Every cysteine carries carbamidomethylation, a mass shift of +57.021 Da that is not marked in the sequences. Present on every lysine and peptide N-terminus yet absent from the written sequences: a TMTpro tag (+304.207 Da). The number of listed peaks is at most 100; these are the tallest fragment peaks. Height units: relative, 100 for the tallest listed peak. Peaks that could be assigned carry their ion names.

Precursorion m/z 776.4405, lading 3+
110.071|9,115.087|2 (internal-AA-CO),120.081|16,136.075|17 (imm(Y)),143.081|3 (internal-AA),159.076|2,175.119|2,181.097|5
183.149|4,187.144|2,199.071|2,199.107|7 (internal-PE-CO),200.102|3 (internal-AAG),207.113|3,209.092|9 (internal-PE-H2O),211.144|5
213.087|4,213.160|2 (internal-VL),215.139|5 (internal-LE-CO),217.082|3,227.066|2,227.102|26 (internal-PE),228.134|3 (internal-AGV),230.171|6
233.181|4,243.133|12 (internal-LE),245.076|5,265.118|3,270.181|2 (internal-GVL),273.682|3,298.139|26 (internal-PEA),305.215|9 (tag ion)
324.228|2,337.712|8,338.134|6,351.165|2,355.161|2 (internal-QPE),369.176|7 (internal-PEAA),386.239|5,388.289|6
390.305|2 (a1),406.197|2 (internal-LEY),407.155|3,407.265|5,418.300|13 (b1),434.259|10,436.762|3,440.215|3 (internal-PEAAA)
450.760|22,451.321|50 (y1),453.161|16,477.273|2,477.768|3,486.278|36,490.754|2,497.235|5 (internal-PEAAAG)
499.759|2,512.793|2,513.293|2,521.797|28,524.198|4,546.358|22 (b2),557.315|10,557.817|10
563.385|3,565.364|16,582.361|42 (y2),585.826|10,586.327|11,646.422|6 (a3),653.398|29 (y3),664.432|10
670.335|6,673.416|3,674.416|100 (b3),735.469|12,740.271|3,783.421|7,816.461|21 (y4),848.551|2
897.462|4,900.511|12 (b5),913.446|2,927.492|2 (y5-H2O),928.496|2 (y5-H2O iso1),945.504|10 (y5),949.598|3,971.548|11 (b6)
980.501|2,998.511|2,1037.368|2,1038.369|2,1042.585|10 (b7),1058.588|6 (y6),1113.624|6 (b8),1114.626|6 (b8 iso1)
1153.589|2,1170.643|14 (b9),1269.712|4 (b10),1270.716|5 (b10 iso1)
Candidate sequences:
  LQQPEAAAGVLEYAMK	0.90
Molecular formula: C92[13C]14H173N21[15N]4O30S | Monoisotopic mass: 2326.2852 Da | Precursor error: +6.2 ppm | Matched intensity: 58% | Bond coverage: 14 of 15 | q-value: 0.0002 | Protein: Serine/threonine-protein kinase mTOR (MTOR, P42345) | Measured neutral mass: 2326.300 Da

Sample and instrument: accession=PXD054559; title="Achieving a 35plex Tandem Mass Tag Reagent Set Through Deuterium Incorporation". The sample was taken from Homo sapiens. Sample details: material: cells. Digestion: trypsin. Fragment ions were generated by HCD.